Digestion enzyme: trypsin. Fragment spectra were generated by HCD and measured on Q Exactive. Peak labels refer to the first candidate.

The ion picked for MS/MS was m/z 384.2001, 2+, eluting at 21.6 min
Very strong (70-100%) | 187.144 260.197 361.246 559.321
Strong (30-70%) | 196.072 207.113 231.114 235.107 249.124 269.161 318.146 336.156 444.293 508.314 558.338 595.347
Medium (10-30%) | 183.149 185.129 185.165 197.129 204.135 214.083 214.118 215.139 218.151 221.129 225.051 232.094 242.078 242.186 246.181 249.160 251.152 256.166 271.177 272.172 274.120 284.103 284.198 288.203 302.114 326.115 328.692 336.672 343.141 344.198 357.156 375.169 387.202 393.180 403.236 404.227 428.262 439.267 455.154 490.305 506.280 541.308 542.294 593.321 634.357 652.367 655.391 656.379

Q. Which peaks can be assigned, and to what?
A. 260.197 = y2, 361.246 = y3, 508.314 = y4, 595.347 = y5, 652.367 = y6, 242.186 = y2-H2O, 490.305 = y4-H2O, 634.357 = y6-H2O, 242.078 = b3-H2O, 232.094 = a3, 318.146 = internal SFT-H2O, 336.156 = internal SFT, 393.180 = internal GSFT

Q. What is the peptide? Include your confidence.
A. DGSFTIK - 99%

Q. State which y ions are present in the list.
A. y2, y3, y4, y5 and y6.

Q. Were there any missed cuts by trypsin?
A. Missed sites: 0.